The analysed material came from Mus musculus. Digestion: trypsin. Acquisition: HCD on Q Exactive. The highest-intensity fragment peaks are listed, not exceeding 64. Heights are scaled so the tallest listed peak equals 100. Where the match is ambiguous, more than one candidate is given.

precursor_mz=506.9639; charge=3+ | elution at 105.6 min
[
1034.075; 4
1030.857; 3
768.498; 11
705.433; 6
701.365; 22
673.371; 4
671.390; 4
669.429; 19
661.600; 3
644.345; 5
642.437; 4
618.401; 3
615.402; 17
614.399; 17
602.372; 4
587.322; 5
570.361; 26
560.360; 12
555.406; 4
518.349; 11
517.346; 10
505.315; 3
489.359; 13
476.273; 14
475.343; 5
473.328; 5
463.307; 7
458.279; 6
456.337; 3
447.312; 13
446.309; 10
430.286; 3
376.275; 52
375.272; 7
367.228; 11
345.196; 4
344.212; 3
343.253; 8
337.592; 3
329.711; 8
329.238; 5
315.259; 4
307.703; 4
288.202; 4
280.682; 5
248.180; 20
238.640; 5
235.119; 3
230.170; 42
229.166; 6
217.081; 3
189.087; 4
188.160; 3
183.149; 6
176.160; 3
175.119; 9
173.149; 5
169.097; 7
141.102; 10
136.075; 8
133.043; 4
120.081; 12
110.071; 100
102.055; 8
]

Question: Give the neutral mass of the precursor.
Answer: Subtract 1.00728 from the m/z and multiply the result by 3: 1517.870 Da.

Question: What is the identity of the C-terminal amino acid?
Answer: Lysine (K).

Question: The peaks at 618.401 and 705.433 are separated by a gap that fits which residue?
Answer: The two peaks differ by 87.032; this matches serine (S), residue mass 87.032.

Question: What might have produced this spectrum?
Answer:
1. (tmt)-DLEGGISELK(tmt): almost certain

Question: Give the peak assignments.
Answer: 102.055 Imm-E; 230.170 tag ion; 344.212 y4-H2O++; 345.196 b1; 376.275 y1; 430.286 a2; 458.279 b2; 489.359 y2; 587.322 b3; 618.401 y3; 644.345 b4; 673.371 a5; 701.365 b5; 705.433 y4

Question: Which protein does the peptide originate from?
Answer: Nesprin-1 (Syne1, Q6ZWR6), residues 6538 to 6547.

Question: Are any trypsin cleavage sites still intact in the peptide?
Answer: It has none.

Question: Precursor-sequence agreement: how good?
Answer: The mass error is -0.5 ppm, as the calculated m/z is 506.9642.